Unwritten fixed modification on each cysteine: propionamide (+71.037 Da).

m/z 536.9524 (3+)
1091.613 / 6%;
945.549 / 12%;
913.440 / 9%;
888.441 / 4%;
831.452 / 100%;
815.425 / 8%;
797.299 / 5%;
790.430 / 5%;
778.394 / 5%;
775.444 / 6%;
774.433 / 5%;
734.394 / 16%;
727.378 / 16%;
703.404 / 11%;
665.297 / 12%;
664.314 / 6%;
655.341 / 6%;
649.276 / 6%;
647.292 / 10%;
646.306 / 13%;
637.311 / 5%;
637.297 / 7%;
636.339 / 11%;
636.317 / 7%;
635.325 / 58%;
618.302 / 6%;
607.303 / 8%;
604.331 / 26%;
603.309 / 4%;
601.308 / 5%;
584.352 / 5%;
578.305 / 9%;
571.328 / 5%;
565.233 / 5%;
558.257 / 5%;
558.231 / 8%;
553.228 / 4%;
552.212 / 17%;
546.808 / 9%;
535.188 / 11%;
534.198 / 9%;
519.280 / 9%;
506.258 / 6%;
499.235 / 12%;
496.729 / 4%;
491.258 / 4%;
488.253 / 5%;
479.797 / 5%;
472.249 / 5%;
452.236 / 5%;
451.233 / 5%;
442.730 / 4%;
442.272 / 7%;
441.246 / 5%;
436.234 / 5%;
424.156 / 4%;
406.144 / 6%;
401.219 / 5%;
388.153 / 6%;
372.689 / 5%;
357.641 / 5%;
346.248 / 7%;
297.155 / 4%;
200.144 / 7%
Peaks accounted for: 831.452 -> y8; 604.331 -> y5; 646.306 -> b6-H2O; 499.235 -> b5-H2O; 703.404 -> y6; 647.292 -> b6-NH3; 636.317 -> a6; 346.248 -> y3; 664.314 -> b6; 655.341 -> y12++; 1091.613 -> y10; 774.433 -> y7; 603.309 -> y11-NH3++; 888.441 -> b9-NH3
Proposed peptide: QAVSMFLGAVEEAKK as its M+1 isotope
Match probability: 85%
PTMs: none | Calculated mass: 1606.8389 Da | Explained intensity: 35% | Backbone bonds with an ion: 8 of 14 | Observed mass: 1607.835 Da (M+1 peak)

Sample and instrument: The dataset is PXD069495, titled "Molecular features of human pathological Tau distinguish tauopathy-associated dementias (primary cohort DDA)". Organism: Homo sapiens. Recorded for this sample: material: cerebral cortex; clinical group: Alzheimer disease; extract: sarkosyl-insoluble fraction. Proteins were digested with trypsin. The instrument was timsTOF Pro.